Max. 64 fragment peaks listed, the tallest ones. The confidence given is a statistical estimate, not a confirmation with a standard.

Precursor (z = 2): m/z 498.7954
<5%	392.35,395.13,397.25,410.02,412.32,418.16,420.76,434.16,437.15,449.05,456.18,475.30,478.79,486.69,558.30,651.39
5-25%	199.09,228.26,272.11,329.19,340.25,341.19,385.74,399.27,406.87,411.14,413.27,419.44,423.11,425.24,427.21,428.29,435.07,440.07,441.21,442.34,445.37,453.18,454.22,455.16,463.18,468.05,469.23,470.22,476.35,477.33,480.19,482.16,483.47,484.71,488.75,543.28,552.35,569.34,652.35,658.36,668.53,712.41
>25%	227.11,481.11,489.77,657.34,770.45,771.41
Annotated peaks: [(199.09, "a2"), (227.11, "b2"), (329.19, "y3"), (340.25, "b3"), (385.74, "y7 2+"), (428.29, "y4"), (442.34, "y8 2+"), (454.22, "b4"), (489.77, "precursor-H2O 2+"), (543.28, "y5"), (552.35, "b5-NH3"), (569.34, "b5"), (651.39, "b6-NH3"), (657.34, "y6"), (658.36, "y6 isotope"), (668.53, "b6"), (770.45, "y7"), (771.41, "y7 isotope")]
Best match: LLINDVGPR
ID confidence: 0.50
Runners-up: LLLNDVGPR (prob. 0.50)
Measured neutral mass: 995.576 Da

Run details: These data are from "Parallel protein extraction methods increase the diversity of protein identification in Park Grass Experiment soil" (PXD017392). The digesting enzyme was trypsin. The instrument was LTQ Orbitrap. The fragment scans are low resolution (about ±0.5 m/z).